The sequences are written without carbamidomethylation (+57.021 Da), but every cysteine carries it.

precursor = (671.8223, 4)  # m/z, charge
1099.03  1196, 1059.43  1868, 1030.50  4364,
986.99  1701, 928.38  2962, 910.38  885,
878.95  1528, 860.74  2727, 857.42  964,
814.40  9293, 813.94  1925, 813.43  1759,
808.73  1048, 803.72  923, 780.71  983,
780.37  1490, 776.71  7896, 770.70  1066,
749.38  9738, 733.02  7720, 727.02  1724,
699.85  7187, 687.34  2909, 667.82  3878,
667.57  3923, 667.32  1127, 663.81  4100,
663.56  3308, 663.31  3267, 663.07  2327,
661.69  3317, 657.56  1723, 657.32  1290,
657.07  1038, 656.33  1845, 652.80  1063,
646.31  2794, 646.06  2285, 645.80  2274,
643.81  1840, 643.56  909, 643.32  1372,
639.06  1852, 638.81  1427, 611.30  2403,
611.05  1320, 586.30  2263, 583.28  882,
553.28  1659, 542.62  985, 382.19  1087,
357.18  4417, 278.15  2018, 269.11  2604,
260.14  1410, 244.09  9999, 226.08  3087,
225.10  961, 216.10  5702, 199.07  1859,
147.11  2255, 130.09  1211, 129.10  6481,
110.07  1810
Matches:
1. NEIMHSSEMKVSSTWLRDFQMK: very high, 99%
Calculated mass: 2683.2557 Da | Matched intensity: 73% | Cleavages seen: 14 of 21 | Taxon: Homo sapiens
Peak assignments: 110.07: imm(H), 129.10: y1-18, 130.09: y1-17, 147.11: y1, 216.10: a2, 225.10: int(HS), 226.08: b2-18, 244.09: b2, 260.14: y2-18, 269.11: int(MH), 278.15: y2, 357.18: b3, 382.19: int(IMH), 542.62: y13^3, 553.28: y4, 586.30: y14^3, 611.05: y20^4, 611.30: y20^4 isotope, 643.32: y21^4, 643.56: y21^4 isotope, 656.33: y10^2, 667.32: precursor-18^4, 667.57: precursor-17^4, 667.82: precursor-17^4 isotope, 687.34: y17^3, 699.85: y11^2, 733.02: y18^3, 749.38: y12^2, 776.71: y19^3, 813.43: y13^2, 813.94: y13^2 isotope, 814.40: y20^3, 857.42: y21^3, 878.95: y14^2, 910.38: b8-18, 928.38: b8, 986.99: y16^2, 1030.50: y17^2, 1059.43: b9, 1099.03: y18^2

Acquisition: Sampled organism(s): Homo sapiens. Enzymatic digestion was performed using trypsin. Tandem mass spectra were obtained by HCD.